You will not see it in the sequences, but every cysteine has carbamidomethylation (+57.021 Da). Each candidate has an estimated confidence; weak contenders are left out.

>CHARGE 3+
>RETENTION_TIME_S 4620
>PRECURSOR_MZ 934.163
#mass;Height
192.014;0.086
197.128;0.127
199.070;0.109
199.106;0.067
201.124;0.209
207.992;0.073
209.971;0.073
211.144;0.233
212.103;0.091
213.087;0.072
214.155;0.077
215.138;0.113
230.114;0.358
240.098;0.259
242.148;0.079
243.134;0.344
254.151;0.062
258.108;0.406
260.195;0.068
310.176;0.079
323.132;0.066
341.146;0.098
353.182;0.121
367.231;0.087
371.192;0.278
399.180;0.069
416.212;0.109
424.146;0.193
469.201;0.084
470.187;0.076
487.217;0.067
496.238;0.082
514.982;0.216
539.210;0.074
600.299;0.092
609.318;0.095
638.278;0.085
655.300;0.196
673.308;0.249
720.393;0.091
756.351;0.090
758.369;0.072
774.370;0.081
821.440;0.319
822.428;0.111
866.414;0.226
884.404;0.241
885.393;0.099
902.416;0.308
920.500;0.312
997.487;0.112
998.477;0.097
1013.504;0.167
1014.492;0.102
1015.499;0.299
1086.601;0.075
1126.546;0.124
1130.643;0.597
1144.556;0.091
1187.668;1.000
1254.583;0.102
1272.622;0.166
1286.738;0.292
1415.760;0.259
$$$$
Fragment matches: 201.124 internal-VT | 211.144 internal-PL | 212.103 b2-H2O | 213.087 b2-NH3 | 214.155 internal-QI-CO | 215.138 internal-IE-CO | 230.114 b2 | 240.098 internal-QE-H2O | 242.148 internal-QI | 243.134 internal-IE | 254.151 internal-VGP | 258.108 internal-QE | 260.195 y2 | 341.146 b3-NH3 | 353.182 internal-QIE-H2O | 367.231 internal-VGPL | 371.192 internal-QIE | 416.212 internal-SVTQ | 469.201 b4-H2O | 470.187 b4-NH3 | 487.217 b4 | 655.300 b6-H2O | 673.308 b6 | 720.393 y6 | 756.351 b7-H2O | 774.370 b7 | 821.440 y7 | 884.404 b8-H2O | 885.393 b8-NH3 | 902.416 b8 | 920.500 y8 | 997.487 b9-H2O | 998.477 b9-NH3 | 1015.499 b9 | 1126.546 b10-H2O | 1130.643 y10 | 1144.556 b10 | 1187.668 y11 | 1254.583 b11-H2O | 1272.622 b11 | 1286.738 y12 | 1415.760 y13
Assignment: QTQESVTQIEQIEVGPLVTSMEILK [99%]
Chemical formula: C121H206N30O43S | Monoisotopic mass: 2799.4576 Da | Cleavages seen: 16 of 24 | Protein's organism: Homo sapiens | Neutral mass: 2799.467 Da | Order not shown by the fragments: Q1-T2, Q3-E4, S5-V6, P16-L17, S20-I23, L24-K25

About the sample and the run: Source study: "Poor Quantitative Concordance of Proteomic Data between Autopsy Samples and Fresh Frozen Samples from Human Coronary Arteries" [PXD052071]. Material from Homo sapiens was analysed. Conditions of this sample: material: left anterior descending coronary artery, distal segment. Protein cleavage by trypsin. Fragment spectra were generated by HCD and measured on Q Exactive HF.